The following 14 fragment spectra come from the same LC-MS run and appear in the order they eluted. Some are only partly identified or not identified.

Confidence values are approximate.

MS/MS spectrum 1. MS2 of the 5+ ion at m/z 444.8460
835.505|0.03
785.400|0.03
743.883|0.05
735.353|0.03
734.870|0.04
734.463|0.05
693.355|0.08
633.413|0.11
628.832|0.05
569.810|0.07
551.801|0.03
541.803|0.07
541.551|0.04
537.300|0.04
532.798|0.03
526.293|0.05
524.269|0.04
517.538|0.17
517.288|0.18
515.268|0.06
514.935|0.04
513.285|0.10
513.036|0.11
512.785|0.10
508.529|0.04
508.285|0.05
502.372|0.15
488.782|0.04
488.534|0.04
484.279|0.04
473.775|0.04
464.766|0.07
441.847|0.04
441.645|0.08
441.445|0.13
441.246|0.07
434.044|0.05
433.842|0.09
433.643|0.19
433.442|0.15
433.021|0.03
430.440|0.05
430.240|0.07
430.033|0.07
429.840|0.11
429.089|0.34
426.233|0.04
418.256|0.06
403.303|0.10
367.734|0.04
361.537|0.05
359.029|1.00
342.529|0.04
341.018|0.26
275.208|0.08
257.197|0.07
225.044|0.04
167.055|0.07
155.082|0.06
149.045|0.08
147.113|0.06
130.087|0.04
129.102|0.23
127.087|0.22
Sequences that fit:
- GPDTKRAKLDSSETTMVKKK (99%)
PTMs: none
Mass error: -0.3 ppm
Stretches of unproven order: D3-D10
Fragment assignments: 147.113 [y1]; 275.208 [y2]; 403.303 [y3]; 502.372 [y4]; 633.413 [y5]; 734.463 [y6]; 367.734 [y6^2]; 835.505 [y7]; 418.256 [y7^2]; 526.293 [y9^2]; 569.810 [y10^2]; 433.442 [y19^5]; 155.082 [b2]; 541.803 [b10^2]; 361.537 [b10^3]; 628.832 [b12^2]; 693.355 [b13^2]; 743.883 [b14^2]; 129.102 [y1-H2O]; 130.087 [y1-NH3]; 257.197 [y2-H2O]; 473.775 [y8-H2O^2]; 517.288 [y9-H2O^2]; 532.798 [b10-H2O^2]; 734.870 [b14-H2O^2]; 785.400 [b15-H2O^2]; 127.087 [a2]; 441.246 [precursor-H2O^5]; 441.445 [precursor-NH3^5]; 433.643 [y19^5 isotope]; 433.842 [y19^5 2nd isotope]; 434.044 [y19^5 3rd isotope]; 441.645 [precursor-NH3^5 isotope]; 441.847 [precursor-NH3^5 2nd isotope]

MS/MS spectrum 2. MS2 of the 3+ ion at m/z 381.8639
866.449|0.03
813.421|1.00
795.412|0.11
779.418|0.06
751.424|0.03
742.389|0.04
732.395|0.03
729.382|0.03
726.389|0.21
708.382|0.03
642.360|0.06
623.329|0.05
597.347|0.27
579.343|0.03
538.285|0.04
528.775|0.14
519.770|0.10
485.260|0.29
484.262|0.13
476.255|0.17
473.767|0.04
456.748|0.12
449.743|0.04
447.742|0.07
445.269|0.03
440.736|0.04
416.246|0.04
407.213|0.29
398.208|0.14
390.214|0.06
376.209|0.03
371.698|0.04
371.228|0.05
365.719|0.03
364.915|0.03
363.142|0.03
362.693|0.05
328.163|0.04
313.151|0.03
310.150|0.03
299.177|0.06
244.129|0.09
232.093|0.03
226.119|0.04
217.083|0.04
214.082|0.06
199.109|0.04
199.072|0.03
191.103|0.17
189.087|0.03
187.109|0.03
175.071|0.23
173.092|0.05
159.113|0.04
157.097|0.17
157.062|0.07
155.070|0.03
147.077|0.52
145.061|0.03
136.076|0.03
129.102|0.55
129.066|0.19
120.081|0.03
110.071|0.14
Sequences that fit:
- SSGVSEIRHTA (99%)
PTMs: none
Mass error: +1.6 ppm
Stretches of unproven order: T10-A11
Fragment assignments: 191.103 [y2]; 328.163 [y3]; 484.262 [y4]; 597.347 [y5]; 299.177 [y5^2]; 726.389 [y6]; 813.421 [y7]; 407.213 [y7^2]; 456.748 [y8^2]; 485.260 [y9^2]; 528.775 [y10^2]; 175.071 [b2]; 232.093 [b3]; 173.092 [y2-H2O]; 310.150 [y3-H2O]; 708.382 [y6-H2O]; 795.412 [y7-H2O]; 398.208 [y7-H2O^2]; 447.742 [y8-H2O^2]; 476.255 [y9-H2O^2]; 519.770 [y10-H2O^2]; 157.062 [b2-H2O]; 214.082 [b3-H2O]; 313.151 [b4-H2O]; 147.077 [a2]; 129.102 [internal-GV-CO]; 145.061 [internal-SG]; 157.097 [internal-GV]; 159.113 [internal-VS-CO]; 187.109 [internal-VS]; 189.087 [internal-SE-CO]; 199.072 [internal-SE-H2O]; 217.083 [internal-SE]; 226.119 [internal-SGV-H2O]; 244.129 [internal-SGV]; 110.071 [imm(H)]

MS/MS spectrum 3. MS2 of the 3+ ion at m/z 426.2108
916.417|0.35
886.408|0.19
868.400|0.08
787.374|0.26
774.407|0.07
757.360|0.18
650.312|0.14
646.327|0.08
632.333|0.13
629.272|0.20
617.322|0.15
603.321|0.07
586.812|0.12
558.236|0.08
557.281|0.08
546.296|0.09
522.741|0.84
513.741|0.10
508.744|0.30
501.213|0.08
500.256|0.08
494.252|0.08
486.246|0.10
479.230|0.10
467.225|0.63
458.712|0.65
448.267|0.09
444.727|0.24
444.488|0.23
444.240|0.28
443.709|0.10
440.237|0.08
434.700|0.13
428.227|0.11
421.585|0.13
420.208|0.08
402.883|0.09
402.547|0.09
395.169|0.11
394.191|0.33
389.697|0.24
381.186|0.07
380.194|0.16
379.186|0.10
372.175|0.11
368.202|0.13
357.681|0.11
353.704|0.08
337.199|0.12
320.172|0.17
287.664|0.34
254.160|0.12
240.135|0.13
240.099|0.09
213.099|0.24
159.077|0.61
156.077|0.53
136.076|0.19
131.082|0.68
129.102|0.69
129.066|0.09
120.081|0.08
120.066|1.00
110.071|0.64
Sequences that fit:
- SAEKAYHEQLT (99%)
PTMs: none
Mass error: +0.8 ppm
Stretches of unproven order: S1-A2, E3-Y6
Fragment assignments: 120.066 [y1]; 159.077 [b2]; 650.312 [b6]; 787.374 [b7]; 394.191 [b7^2]; 916.417 [b8]; 458.712 [b8^2]; 522.741 [b9^2]; 486.246 [y8-H2O^2]; 513.741 [b9-H2O^2]; 131.082 [a2]; 420.208 [precursor-H2O^3]; 395.169 [internal-HEQ]; 501.213 [internal-AYHE]; 110.071 [imm(H)]; 136.076 [imm(Y)]

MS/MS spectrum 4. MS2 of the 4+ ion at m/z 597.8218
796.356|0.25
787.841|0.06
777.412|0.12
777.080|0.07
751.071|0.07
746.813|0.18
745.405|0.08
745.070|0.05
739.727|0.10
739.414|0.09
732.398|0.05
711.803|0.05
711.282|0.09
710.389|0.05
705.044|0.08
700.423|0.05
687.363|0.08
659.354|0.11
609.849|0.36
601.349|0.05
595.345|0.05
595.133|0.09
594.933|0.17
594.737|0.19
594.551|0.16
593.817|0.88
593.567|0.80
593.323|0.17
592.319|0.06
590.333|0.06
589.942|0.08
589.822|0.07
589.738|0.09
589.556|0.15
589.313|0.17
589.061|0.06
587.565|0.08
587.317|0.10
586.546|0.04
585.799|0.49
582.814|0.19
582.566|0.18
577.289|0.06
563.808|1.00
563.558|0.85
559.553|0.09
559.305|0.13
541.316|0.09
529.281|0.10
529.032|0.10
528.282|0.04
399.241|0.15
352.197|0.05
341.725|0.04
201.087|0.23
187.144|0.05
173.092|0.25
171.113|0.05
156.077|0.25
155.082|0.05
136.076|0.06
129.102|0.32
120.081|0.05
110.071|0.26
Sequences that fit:
- RIRQKDEEDKARFRGIFSH (90%)
PTMs: none
Mass error: +0.4 ppm
Stretches of unproven order: R1-K5, K10-S18
Fragment assignments: 156.077 [y1]; 609.849 [y10^2]; 341.725 [b5^2]; 399.241 [b6^2]; 528.282 [b8^2]; 585.799 [b9^2]; 745.070 [b18^3]; 577.289 [b9-NH3^2]; 593.323 [precursor-H2O^4]; 593.567 [precursor-NH3^4]; 110.071 [imm(H)]; 120.081 [imm(F)]; 593.817 [precursor-NH3^4 isotope]; 745.405 [b18^3 isotope]

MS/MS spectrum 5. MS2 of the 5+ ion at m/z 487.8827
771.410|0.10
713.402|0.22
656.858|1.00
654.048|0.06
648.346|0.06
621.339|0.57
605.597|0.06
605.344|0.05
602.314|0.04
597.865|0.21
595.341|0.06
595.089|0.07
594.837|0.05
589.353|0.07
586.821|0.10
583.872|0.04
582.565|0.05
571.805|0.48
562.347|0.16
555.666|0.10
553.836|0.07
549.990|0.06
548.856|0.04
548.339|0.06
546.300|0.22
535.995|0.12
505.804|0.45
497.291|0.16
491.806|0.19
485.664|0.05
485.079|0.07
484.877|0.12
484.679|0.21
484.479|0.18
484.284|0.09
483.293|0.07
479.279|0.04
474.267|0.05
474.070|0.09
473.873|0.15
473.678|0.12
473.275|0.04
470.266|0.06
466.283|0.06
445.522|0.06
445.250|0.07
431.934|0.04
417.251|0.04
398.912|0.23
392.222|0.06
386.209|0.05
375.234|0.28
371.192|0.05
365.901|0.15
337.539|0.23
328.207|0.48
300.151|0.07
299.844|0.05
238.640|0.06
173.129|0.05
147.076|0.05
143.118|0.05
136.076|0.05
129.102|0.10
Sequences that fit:
- RYRPRAPIIAVTRNPQTARQA (90%)
PTMs: none
Mass error: -0.4 ppm
Stretches of unproven order: R1-R3, P4-P7, T12-N14, P15-Q16, A18-A21
Fragment assignments: 445.250 [y4]; 546.300 [y5]; 771.410 [y7]; 386.209 [y7^2]; 571.805 [y10^2]; 621.339 [y11^2]; 656.858 [y12^2]; 713.402 [y13^2]; 654.048 [y18^3]; 238.640 [b3^2]; 299.844 [b7^3]; 505.804 [b8^2]; 337.539 [b8^3]; 562.347 [b9^2]; 375.234 [b9^3]; 597.865 [b10^2]; 398.912 [b10^3]; 431.934 [b11^3]; 555.666 [b14^3]; 648.346 [y12-NH3^2]; 392.222 [b6-NH3^2]; 497.291 [b8-NH3^2]; 553.836 [b9-NH3^2]; 589.353 [b10-NH3^2]; 484.284 [precursor-H2O^5]; 484.479 [precursor-NH3^5]; 136.076 [imm(Y)]; 484.679 [precursor-NH3^5 isotope]; 484.877 [precursor-NH3^5 2nd isotope]; 485.079 [precursor-NH3^5 3rd isotope]

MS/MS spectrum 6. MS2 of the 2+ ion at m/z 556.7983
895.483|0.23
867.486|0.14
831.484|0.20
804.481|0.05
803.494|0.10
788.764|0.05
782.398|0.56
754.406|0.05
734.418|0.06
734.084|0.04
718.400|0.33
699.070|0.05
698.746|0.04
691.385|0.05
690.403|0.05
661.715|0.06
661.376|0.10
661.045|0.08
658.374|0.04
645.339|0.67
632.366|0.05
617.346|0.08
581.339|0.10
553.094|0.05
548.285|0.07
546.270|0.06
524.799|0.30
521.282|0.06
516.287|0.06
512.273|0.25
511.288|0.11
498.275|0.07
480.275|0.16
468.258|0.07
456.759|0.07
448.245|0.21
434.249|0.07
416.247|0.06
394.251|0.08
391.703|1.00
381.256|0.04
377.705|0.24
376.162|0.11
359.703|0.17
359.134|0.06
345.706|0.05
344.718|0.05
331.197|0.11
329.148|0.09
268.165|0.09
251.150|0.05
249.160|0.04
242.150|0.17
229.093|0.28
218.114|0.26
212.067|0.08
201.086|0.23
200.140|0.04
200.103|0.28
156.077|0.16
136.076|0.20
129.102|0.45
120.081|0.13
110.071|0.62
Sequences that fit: no peptide assigned

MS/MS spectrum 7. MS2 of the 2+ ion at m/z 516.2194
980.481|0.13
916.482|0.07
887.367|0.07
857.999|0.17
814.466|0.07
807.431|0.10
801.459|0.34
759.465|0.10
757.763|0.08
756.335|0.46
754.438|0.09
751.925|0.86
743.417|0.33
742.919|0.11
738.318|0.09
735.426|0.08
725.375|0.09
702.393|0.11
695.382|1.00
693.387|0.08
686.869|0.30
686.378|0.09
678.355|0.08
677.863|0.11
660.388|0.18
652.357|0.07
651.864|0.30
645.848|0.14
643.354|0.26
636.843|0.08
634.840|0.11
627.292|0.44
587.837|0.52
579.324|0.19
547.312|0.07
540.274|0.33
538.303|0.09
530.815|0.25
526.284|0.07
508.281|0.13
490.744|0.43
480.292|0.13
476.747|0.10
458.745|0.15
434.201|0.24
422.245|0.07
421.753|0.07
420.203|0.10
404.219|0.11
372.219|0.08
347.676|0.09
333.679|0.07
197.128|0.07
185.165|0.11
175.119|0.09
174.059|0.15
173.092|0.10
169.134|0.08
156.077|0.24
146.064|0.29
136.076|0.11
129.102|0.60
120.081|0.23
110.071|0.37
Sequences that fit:
- SGMESYCVR (85%)
PTMs: none
Mass error: +2.9 ppm
Stretches of unproven order: S1-G2, S5-V8
Fragment assignments: 175.119 [y1]; 627.292 [y5]; 756.335 [y6]; 887.367 [y7]; 738.318 [y6-H2O]; 136.076 [imm(Y)]

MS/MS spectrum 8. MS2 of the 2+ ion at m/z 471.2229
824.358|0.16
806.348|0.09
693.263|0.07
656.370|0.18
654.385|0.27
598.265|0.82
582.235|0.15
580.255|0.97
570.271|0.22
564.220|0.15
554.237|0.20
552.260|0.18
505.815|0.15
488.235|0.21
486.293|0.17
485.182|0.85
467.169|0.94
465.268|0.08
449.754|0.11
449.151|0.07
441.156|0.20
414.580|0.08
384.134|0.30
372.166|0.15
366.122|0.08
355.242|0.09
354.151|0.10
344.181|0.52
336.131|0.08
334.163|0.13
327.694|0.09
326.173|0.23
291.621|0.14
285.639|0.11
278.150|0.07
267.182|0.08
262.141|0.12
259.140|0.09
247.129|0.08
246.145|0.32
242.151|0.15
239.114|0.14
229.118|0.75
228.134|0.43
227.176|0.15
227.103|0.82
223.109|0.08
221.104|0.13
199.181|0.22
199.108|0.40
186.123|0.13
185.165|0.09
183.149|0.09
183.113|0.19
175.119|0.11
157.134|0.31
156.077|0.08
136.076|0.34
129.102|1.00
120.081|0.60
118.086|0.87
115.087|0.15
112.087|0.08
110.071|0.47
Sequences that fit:
- MDHTIPEV (95%)
PTMs: none
Mass error: -1.2 ppm
Stretches of unproven order: M1-H3
Fragment assignments: 118.086 [y1]; 247.129 [y2]; 344.181 [y3]; 384.134 [b3]; 485.182 [b4]; 598.265 [b5]; 824.358 [b7]; 229.118 [y2-H2O]; 326.173 [y3-H2O]; 366.122 [b3-H2O]; 467.169 [b4-H2O]; 580.255 [b5-H2O]; 806.348 [b7-H2O]; 570.271 [a5]; 199.108 [internal-PE-CO]; 221.104 [internal-HT-H2O]; 227.103 [internal-PE]; 239.114 [internal-HT]; 110.071 [imm(H)]

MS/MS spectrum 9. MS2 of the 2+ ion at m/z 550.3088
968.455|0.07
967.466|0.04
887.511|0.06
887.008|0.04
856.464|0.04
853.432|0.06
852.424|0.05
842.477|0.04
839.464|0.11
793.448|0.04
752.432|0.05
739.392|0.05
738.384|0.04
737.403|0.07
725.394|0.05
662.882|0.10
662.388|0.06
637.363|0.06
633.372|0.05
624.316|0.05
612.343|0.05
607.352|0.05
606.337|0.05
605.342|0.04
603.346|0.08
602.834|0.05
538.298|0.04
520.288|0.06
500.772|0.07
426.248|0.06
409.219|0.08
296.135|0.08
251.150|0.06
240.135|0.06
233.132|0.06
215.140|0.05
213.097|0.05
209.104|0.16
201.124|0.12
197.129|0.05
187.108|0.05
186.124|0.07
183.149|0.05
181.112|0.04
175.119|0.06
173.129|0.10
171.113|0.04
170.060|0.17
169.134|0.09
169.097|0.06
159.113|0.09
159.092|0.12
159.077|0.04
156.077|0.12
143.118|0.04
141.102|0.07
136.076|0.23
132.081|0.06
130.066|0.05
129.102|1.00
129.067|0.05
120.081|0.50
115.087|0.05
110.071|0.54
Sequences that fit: unknown

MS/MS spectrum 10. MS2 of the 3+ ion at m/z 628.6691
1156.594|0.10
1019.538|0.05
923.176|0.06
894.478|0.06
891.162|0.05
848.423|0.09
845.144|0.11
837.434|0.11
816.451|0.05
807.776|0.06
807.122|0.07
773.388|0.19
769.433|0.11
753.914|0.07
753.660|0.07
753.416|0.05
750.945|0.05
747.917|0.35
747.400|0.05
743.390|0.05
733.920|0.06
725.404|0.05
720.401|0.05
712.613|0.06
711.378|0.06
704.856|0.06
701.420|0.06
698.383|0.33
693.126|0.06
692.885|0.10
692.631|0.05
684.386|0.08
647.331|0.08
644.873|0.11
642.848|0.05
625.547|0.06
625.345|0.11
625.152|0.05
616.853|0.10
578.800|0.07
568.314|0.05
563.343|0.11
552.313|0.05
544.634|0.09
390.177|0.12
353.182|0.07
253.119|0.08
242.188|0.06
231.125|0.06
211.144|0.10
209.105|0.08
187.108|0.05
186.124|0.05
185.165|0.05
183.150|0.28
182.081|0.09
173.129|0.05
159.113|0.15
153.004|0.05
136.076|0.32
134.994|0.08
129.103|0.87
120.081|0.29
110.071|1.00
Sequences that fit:
- PLKHLADRVAMYVHAY (99%)
PTMs: none
Mass error: -1.1 ppm
Stretches of unproven order: P1-L2, L5-M11
Fragment assignments: 182.081 [y1]; 253.119 [y2]; 390.177 [y3]; 704.856 [y12^2]; 773.388 [y13^2]; 837.434 [y14^2]; 211.144 [b2]; 616.853 [b11^2]; 698.383 [b12^2]; 747.917 [b13^2]; 816.451 [b14^2]; 183.150 [a2]; 209.105 [internal-HA]; 242.188 [internal-LK]; 110.071 [imm(H)]; 136.076 [imm(Y)]

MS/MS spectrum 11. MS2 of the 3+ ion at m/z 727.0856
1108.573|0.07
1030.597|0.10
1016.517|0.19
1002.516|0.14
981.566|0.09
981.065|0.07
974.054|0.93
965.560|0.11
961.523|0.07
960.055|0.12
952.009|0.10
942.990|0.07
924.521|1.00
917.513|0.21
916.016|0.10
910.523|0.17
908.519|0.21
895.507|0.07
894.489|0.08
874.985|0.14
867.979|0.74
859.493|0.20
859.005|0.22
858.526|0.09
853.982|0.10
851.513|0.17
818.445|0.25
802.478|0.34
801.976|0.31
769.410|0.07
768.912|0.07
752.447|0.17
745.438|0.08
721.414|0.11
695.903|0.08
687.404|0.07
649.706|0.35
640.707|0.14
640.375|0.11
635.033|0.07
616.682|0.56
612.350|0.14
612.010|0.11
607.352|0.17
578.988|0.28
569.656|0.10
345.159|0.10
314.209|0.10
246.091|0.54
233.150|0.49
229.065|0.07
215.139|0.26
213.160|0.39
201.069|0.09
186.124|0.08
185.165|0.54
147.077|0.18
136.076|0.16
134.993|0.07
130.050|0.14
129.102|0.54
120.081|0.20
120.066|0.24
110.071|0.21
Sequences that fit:
- MNVGKARGFFKKGDVVIVLT (99%)
PTMs: none
Mass error: +0.1 ppm
Stretches of unproven order: M1-N2, G4-F10, K11-D14
Fragment assignments: 120.066 [y1]; 233.150 [y2]; 246.091 [b2]; 345.159 [b3]; 1108.573 [b10]; 768.912 [b14^2]; 818.445 [b15^2]; 867.979 [b16^2]; 924.521 [b17^2]; 974.054 [b18^2]; 1030.597 [b19^2]; 215.139 [y2-H2O]; 314.209 [y3-H2O]; 229.065 [b2-NH3]; 916.016 [b17-NH3^2]; 721.414 [precursor-NH3^3]; 185.165 [internal-VI-CO]; 186.124 [internal-GK]; 213.160 [internal-VI]; 120.081 [imm(F)]; 769.410 [b14^2 isotope]

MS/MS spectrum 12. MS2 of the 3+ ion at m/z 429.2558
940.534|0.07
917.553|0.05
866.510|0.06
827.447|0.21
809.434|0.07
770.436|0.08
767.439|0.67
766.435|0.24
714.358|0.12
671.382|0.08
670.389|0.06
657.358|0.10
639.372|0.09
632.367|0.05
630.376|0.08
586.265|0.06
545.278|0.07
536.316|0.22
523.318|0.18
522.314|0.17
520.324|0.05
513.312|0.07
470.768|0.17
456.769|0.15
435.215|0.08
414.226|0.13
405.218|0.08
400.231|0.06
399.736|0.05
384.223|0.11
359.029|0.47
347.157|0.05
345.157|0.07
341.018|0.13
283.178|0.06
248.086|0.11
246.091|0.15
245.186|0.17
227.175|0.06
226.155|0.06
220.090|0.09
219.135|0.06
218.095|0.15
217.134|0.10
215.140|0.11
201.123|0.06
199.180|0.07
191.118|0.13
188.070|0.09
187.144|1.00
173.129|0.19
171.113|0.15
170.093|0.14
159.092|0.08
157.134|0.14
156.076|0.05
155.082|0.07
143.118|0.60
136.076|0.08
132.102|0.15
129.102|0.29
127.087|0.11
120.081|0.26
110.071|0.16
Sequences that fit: no peptide assigned

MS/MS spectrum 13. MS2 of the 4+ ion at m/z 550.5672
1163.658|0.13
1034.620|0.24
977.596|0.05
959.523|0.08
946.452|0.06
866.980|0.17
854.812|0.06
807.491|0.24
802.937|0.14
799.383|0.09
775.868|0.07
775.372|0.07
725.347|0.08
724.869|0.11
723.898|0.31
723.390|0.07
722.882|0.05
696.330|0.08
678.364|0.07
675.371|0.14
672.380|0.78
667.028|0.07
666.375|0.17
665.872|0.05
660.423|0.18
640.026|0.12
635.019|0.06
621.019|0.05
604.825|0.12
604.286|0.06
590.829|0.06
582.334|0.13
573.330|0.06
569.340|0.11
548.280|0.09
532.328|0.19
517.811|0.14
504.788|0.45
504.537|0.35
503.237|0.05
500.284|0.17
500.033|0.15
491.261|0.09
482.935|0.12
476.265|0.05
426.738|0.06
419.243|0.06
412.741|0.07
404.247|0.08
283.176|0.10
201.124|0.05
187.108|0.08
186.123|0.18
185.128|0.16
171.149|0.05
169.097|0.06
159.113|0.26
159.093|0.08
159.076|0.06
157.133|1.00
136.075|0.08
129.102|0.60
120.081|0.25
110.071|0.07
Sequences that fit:
- AIPGKKGTPWEGGLFKLRML (99%)
PTMs: none
Mass error: -0.0 ppm
Stretches of unproven order: A1-I2, G7-T8, G13-L14, R18-L20
Fragment assignments: 419.243 [y3]; 532.328 [y4]; 660.423 [y5]; 807.491 [y6]; 404.247 [y6^2]; 977.596 [y8]; 1034.620 [y9]; 517.811 [y9^2]; 1163.658 [y10]; 582.334 [y10^2]; 675.371 [y11^2]; 723.898 [y12^2]; 482.935 [y12^3]; 802.937 [y14^2]; 866.980 [y15^2]; 621.019 [y16^3]; 640.026 [y17^3]; 672.380 [y18^3]; 504.537 [y18^4]; 185.128 [b2]; 573.330 [y10-H2O^2]; 666.375 [y11-H2O^2]; 157.133 [a2]; 159.076 [internal-GT]; 186.123 [internal-GK]; 283.176 [internal-PGK]; 569.340 [internal-PGKKGT]; 120.081 [imm(F)]; 159.093 [imm(W)]; 504.788 [y18^4 isotope]

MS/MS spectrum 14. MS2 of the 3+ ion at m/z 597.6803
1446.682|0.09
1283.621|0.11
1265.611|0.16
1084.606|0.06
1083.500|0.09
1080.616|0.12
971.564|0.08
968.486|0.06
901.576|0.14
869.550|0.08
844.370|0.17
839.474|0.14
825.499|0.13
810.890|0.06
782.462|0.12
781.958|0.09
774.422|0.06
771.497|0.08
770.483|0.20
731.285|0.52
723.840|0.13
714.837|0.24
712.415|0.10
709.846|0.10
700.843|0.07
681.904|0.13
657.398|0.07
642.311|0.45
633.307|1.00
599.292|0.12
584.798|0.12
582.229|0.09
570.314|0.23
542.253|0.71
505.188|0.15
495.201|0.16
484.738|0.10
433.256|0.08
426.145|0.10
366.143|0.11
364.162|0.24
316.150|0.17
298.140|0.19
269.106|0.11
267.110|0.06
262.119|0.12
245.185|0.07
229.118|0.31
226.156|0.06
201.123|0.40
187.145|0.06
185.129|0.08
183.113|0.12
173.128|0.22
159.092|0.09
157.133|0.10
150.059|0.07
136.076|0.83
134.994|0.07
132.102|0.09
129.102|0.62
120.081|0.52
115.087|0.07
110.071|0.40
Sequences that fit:
- IDSLFNTVTDKKIAIL (90%)
PTMs: none
Mass error: +0.1 ppm
Stretches of unproven order: F5-V8, T9-A14
Fragment assignments: 132.102 [y1]; 245.185 [y2]; 901.576 [y8]; 681.904 [y12^2]; 781.958 [y14^2]; 839.474 [y15^2]; 229.118 [b2]; 316.150 [b3]; 298.140 [b3-H2O]; 201.123 [a2]; 120.081 [imm(F)]; 782.462 [y14^2 isotope]
Probably co-isolated: LYRHPWDDISYVLPEHMSM, 4+, precursor 598.03. Ions: 150.059 [y1]; 433.256 [b3]; 505.188 [y4]; 570.314 [b4]; 731.285 [y6]; 844.370 [y7]; 1083.500 [b8]; 1283.621 [b10]; 1446.682 [b11]

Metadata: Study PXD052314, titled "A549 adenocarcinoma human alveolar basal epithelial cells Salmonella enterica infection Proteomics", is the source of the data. Organisms in this study: Escherichia coli and Homo sapiens. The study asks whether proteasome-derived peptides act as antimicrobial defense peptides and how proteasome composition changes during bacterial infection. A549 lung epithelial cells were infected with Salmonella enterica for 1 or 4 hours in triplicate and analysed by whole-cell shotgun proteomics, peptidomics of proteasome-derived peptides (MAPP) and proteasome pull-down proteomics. A549 cells infected with Salmonella enterica; MAPP proteasome-peptide isolation, proteasome pull-down and whole-cell extract; trypsin digestion for shotgun; label-free LC-MS/MS on Orbitrap Exploris 480. Digestion enzyme: none used. Instrument used: Orbitrap Exploris 480. Fragmentation used: HCD.